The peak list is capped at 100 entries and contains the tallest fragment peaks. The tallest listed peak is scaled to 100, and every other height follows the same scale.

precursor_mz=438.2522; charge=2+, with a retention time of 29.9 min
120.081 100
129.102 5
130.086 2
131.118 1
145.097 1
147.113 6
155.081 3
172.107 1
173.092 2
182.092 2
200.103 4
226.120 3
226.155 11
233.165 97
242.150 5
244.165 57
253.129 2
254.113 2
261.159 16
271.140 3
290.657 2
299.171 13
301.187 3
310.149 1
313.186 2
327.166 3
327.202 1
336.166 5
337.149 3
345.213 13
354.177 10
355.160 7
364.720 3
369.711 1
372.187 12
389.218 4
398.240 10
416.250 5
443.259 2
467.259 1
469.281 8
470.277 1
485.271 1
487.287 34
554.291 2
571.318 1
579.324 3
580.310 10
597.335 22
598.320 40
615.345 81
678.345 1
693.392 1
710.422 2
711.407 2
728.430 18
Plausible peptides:
#1 FLQAATPK (0.99)
Monoisotopic mass: 874.4913 Da; Error: -1.6 ppm; Intensity explained: 89%; Bonds covered: 7 of 7; Taxon: Homo sapiens; Observed mass: 874.490 Da
Explained peaks:
m/z 147.11: y1
m/z 244.17: y2
m/z 345.21: y3
m/z 416.25: y4
m/z 487.29: y5
m/z 615.35: y6
m/z 728.43: y7
m/z 364.72: y7^2
m/z 261.16: b2
m/z 389.22: b3
m/z 129.10: y1-H2O
m/z 130.09: y1-NH3
m/z 226.16: y2-H2O
m/z 327.20: y3-H2O
m/z 398.24: y4-H2O
m/z 469.28: y5-H2O
m/z 597.34: y6-H2O
m/z 598.32: y6-NH3
m/z 299.17: y6-H2O^2
m/z 710.42: y7-H2O
m/z 711.41: y7-NH3
m/z 233.17: a2
m/z 145.10: internal AT-CO
m/z 155.08: internal AT-H2O
m/z 172.11: internal QA-CO
m/z 173.09: internal AT
m/z 200.10: internal QA
m/z 242.15: internal LQ
m/z 271.14: internal QAA
m/z 313.19: internal LQA
m/z 372.19: internal QAAT
m/z 120.08: immonium F

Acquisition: The sample was prepared from Homo sapiens. Fragmented using HCD.